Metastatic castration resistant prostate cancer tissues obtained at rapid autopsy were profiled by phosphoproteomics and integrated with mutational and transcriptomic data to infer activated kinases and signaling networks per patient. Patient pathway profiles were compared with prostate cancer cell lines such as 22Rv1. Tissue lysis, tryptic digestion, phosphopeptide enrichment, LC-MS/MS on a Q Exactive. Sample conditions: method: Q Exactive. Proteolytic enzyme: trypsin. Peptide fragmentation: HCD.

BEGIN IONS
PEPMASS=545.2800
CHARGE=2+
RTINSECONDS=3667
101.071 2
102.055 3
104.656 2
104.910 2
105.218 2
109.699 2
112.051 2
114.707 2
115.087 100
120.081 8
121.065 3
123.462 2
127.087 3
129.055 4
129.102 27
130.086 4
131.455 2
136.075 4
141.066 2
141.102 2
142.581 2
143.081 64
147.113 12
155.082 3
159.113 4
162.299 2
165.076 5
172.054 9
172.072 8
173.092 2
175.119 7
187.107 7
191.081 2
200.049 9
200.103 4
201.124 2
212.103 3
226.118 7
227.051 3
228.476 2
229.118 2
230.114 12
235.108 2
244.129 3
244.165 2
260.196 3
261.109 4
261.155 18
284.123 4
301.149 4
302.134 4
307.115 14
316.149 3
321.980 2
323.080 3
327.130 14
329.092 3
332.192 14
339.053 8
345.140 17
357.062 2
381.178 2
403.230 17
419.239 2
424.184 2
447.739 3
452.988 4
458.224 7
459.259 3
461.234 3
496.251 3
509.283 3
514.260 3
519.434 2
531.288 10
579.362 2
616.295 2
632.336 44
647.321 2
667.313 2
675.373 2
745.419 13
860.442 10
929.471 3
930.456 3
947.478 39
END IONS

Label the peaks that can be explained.
y1 at 147.113, y2 at 261.155, y3 at 332.192, y4 at 403.230, y5 at 531.288, y6 at 632.336, y7 at 745.419, y8 at 860.442, y9 at 947.478, b1 at 143.081, b2 at 230.114, b3 at 345.140, b4 at 458.224, y1-H2O at 129.102, y1-NH3 at 130.086, y2-NH3 at 244.129, y5-NH3 at 514.260, y9-H2O at 929.471, y9-NH3 at 930.456, b2-H2O at 212.103, b3-H2O at 327.130, a1 at 115.087, internal QA at 200.103, internal DL-CO at 201.124, internal DL at 229.118, internal TQA at 301.149, internal SDL at 316.149, Q immonium at 101.071

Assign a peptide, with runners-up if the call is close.
  [Carbamyl]-VSDLTQAANK [99%]

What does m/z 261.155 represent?
m/z 261.155 is y2: the last 2 residues (NK), charge 1+.

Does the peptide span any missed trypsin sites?
None were missed.

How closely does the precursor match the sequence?
From the calculated m/z, 545.2804, an error of -0.7 ppm follows.